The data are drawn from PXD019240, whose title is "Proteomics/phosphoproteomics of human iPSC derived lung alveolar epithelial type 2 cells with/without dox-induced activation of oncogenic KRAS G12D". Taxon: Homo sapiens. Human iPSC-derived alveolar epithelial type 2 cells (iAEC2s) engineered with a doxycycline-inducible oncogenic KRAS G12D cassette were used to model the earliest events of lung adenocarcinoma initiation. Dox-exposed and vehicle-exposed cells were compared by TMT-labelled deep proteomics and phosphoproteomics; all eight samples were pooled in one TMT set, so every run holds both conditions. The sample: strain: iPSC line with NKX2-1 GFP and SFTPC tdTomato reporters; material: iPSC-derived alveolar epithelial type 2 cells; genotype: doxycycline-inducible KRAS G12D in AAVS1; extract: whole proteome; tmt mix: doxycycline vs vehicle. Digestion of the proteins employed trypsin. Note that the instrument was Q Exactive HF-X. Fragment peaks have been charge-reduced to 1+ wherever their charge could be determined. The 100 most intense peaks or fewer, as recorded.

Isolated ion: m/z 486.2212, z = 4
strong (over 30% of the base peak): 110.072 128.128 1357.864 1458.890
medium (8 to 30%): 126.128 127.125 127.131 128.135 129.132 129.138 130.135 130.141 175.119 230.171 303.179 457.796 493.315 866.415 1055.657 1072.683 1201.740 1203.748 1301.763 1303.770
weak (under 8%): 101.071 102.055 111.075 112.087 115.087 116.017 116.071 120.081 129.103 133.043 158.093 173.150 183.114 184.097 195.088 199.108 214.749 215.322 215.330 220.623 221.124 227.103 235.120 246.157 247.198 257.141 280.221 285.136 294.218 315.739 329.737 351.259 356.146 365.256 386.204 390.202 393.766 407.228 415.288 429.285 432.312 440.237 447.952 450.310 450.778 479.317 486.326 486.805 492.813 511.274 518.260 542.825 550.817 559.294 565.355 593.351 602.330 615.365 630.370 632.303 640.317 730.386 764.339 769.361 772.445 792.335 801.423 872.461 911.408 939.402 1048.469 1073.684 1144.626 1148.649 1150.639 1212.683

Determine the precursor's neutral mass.
The expression (m/z − 1.00728) × 4 evaluates to 1940.856 Da.

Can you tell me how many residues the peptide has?
14 residues.

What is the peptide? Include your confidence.
(+229.16)-C(+57.02)QNC(+57.02)FHPEEAHGAR - 0.99

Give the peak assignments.
imm. Q at 101.071, imm. E at 102.055, imm. H at 110.072, imm. H iso1 at 111.075, imm. R-NH3 at 112.087, imm. F at 120.081, reporter ion at 126.128, reporter ion at 127.125, reporter ion at 127.131, reporter ion at 128.128, reporter ion at 128.135, reporter ion at 129.132, reporter ion at 129.138, reporter ion at 130.135, reporter ion at 130.141, imm. C(cam) at 133.043, y1-NH3 at 158.093, y1 at 175.119, y4++ at 220.623, y4++ iso1 at 221.124, intact tag at 230.171, y2 at 246.157, y3 at 303.179, int PEE at 356.146, b1 at 390.202, y4 at 440.237, y5 at 511.274, b2 at 518.260, b3 at 632.303, y6 at 640.317, a4 at 764.339, y7 at 769.361, b4 at 792.335, y8 at 866.415, a5 at 911.408, b5 at 939.402

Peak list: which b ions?
b1, b2, b3, b4 and b5.